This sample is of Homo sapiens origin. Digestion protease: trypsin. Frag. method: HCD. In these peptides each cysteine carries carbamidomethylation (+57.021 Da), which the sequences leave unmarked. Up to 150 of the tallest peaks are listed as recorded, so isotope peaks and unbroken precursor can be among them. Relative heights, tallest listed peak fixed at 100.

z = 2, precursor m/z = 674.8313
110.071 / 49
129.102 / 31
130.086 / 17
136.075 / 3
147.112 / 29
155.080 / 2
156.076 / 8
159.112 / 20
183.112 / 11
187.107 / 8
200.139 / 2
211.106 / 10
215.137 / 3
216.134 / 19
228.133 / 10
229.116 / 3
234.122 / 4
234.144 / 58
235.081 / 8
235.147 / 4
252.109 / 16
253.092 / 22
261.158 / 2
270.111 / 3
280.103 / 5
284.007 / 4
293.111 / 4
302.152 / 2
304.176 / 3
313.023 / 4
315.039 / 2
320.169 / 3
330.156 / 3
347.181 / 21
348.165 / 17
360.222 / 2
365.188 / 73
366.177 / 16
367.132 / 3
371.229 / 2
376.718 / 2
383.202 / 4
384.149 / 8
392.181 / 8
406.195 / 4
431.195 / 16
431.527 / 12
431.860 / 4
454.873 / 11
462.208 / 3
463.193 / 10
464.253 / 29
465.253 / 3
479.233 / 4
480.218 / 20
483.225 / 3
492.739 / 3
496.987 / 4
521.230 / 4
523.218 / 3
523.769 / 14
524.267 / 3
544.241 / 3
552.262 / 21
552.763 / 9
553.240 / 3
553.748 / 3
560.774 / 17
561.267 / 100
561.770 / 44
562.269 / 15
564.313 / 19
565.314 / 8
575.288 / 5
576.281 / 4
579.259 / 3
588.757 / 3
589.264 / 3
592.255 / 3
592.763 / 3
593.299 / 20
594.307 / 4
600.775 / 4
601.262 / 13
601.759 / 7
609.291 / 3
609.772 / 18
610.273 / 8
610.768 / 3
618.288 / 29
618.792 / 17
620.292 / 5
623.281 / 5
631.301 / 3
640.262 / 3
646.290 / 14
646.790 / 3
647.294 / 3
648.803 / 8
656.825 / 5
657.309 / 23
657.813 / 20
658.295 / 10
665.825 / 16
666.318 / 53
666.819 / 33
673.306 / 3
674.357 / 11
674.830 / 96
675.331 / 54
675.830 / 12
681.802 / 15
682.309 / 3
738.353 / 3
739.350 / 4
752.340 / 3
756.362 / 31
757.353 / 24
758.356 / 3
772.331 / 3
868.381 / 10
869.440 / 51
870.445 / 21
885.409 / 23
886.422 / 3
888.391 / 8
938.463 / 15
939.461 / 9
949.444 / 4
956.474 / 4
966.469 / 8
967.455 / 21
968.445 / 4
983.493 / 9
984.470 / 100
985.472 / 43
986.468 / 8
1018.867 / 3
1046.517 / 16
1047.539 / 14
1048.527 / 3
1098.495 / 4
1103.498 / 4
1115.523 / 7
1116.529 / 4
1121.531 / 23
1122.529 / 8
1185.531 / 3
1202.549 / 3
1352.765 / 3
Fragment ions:
| m/z | ion |
|---|---|
| 110.071 | Imm-H |
| 129.102 | y1-H2O |
| 130.086 | y1-NH3 |
| 136.075 | Imm-Y |
| 147.112 | y1 |
| 200.139 | int(NL-CO) |
| 211.106 | b2-H2O |
| 216.134 | y2-H2O |
| 228.133 | int(NL) |
| 229.116 | b2 |
| 234.144 | y2 |
| 235.147 | y2 13C |
| 252.109 | int(HN) |
| 253.092 | int(N(+0.98)H) |
| 293.111 | int(YE) |
| 348.165 | b3-H2O |
| 365.188 | y3 |
| 366.177 | b3 |
| 367.132 | int(N(+0.98)HN) |
| 392.181 | int(YEV) |
| 406.195 | int(LYE) |
| 462.208 | b4-H2O |
| 463.193 | b4-NH3 |
| 464.253 | y4 |
| 465.253 | y4 13C |
| 480.218 | b4 |
| 492.739 | b8++ |
| 523.218 | int(YEVM) |
| 552.262 | y9-NH3++ |
| 552.763 | y9-NH3++ 13C |
| 560.774 | y9++ |
| 575.288 | b5-H2O |
| 576.281 | b5-NH3 |
| 593.299 | b5 |
| 594.307 | b5 13C |
| 609.291 | y10-H2O++ |
| 609.772 | y10-NH3++ |
| 610.273 | y10-NH3++ 13C |
| 618.288 | y10++ |
| 618.792 | y10++ 13C |
| 665.825 | p-H2O++ |
| 666.318 | p-NH3++ |
| 666.819 | p-NH3++ 13C |
| 674.830 | p++ |
| 675.331 | p++ 13C |
| 675.830 | p++ 13C2 |
| 738.353 | b6-H2O |
| 739.350 | b6-NH3 |
| 756.362 | b6 |
| 868.381 | b7-NH3 |
| 869.440 | y7 |
| 870.445 | y7 13C |
| 885.409 | b7 |
| 956.474 | a8 |
| 966.469 | b8-H2O |
| 967.455 | b8-NH3 |
| 983.493 | y8 |
| 984.470 | b8 |
| 985.472 | b8 13C |
| 986.468 | b8 13C2 |
| 1098.495 | b9-NH3 |
| 1103.498 | y9-NH3 |
| 1115.523 | b9 |
| 1116.529 | b9 13C |
| 1185.531 | b10-NH3 |
| 1202.549 | b10 |
Potential peptides:
#1 LN(+0.98)HNLYEVMSK [95%]
Calculated monoisotopic mass: 1347.6493 Da | Mass error: -0.9 ppm | Intensity explained: 63% | Protein match: Bridging integrator 2 (BIN2, Q9UBW5) | Residues: 227-237 | Organism: Homo sapiens | Residues whose order the peaks leave open: none